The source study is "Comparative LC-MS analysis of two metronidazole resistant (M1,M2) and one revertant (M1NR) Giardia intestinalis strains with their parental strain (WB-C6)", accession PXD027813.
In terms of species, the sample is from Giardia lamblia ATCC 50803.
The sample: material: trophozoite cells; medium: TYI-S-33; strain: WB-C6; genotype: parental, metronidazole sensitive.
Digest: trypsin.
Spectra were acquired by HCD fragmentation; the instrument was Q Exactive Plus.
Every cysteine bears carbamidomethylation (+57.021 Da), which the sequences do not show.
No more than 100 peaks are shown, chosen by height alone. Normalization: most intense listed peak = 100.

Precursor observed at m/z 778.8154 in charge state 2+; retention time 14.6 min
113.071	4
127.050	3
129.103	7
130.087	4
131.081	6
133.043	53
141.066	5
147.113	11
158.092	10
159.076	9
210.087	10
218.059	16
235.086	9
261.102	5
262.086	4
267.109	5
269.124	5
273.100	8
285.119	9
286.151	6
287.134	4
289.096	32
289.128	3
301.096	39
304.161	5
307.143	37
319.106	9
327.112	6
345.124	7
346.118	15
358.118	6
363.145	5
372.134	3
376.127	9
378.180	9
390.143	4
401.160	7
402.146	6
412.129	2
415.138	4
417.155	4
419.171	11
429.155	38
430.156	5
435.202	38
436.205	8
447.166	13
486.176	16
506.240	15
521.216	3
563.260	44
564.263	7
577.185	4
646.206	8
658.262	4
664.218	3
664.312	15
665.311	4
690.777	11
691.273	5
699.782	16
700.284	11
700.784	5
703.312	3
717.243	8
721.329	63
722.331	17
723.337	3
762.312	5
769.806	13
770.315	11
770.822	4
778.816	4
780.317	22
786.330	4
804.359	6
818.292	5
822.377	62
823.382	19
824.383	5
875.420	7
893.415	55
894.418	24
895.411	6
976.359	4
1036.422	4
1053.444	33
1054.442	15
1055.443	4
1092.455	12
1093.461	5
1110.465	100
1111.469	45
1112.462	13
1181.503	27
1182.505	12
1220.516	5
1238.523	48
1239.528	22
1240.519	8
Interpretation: GTCGAGCATGTGAGACK, 99%
Chemical formula: C57H97N21O24S3
Calculated mass: 1555.6177 Da
Error: -1.0 ppm
Intensity explained: 85%
Backbone bonds with an ion: 15 of 16
Fragment assignments: 129.103 = y1-18, 130.087 = y1-17, 131.081 = a2, 133.043 = C(cam) immonium, 141.066 = b2-18, 147.113 = y1, 159.076 = b2, 218.059 = internal CG, 262.086 = internal TC, 287.134 = internal GTGA, 289.096 = internal CGA, 301.096 = b3-18, 307.143 = y2, 319.106 = b3, 346.118 = internal CGAG, 358.118 = b4-18, 376.127 = b4, 378.180 = y3, 390.143 = internal TCGA, 419.171 = a5, 429.155 = b5-18, 430.156 = b5-18 isotope, 435.202 = y4, 436.205 = y4 isotope, 447.166 = b5, 486.176 = b6-18, 506.240 = y5, 563.260 = y6, 564.263 = y6 isotope, 646.206 = b7-18, 664.218 = b7, 664.312 = y7, 665.311 = y7 isotope, 690.777 = y15-18(2+), 691.273 = y15-18(2+) isotope, 699.782 = y15(2+), 700.284 = y15(2+) isotope, 700.784 = y15(2+) 2nd isotope, 717.243 = b8-18, 721.329 = y8, 722.331 = y8 isotope, 723.337 = y8 2nd isotope, 769.806 = parent-18(2+), 778.816 = parent(2+), 804.359 = y9-18, 818.292 = b9-18, 822.377 = y9, 823.382 = y9 isotope, 824.383 = y9 2nd isotope, 893.415 = y10, 894.418 = y10 isotope, 976.359 = b11-18, 1036.422 = y11-17, 1053.444 = y11, 1054.442 = y11 isotope, 1055.443 = y11 2nd isotope, 1092.455 = y12-18, 1093.461 = y12-18 isotope, 1110.465 = y12, 1111.469 = y12 isotope, 1112.462 = y12 2nd isotope, 1181.503 = y13, 1182.505 = y13 isotope, 1220.516 = y14-18, 1238.523 = y14, 1239.528 = y14 isotope